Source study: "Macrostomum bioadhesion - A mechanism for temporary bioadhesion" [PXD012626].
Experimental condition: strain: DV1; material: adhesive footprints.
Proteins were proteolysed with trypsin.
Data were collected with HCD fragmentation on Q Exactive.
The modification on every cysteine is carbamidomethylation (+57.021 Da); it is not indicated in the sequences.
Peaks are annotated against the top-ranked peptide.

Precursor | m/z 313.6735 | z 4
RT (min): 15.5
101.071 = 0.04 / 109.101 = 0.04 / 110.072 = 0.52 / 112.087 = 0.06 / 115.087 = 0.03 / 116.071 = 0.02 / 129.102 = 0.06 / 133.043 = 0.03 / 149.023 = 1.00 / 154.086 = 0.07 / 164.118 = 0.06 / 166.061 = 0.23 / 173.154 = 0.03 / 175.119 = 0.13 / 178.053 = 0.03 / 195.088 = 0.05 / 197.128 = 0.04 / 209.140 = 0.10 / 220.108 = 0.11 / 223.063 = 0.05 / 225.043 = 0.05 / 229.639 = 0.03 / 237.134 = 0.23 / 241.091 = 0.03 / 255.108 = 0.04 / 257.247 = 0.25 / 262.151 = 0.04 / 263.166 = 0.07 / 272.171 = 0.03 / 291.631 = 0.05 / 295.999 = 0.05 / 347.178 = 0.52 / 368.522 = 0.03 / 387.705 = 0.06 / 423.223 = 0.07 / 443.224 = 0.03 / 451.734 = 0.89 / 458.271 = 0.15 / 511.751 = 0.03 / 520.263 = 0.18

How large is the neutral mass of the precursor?
The m/z less the proton mass (1.00728), all multiplied by 4, is 1250.665 Da.

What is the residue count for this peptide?
Peptide length = 11 residues.

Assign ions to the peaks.
* 175.119 = y1 +R
* 262.151 = y2 +S
* 458.271 = y4 +PV
* 229.639 = y4 2+
* 387.705 = y6 2+ +CR
* 423.223 = y7 2+ +A
* 451.734 = y8 2+ +G
* 520.263 = y9 2+ +H
* 347.178 = y9 3+
* 443.224 = y8-NH3 2+
* 511.751 = y9-NH3 2+
* 195.088 = internal HG
* 197.128 = internal PV
* 209.140 = internal VH-CO
* 237.134 = internal VH
* 110.072 = imm H
* 112.087 = imm R-NH3
* 133.043 = imm C(cam)

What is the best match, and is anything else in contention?
LVHGACRPVSR
Confidence in the match: very high, 99%

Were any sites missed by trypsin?
Zero missed sites.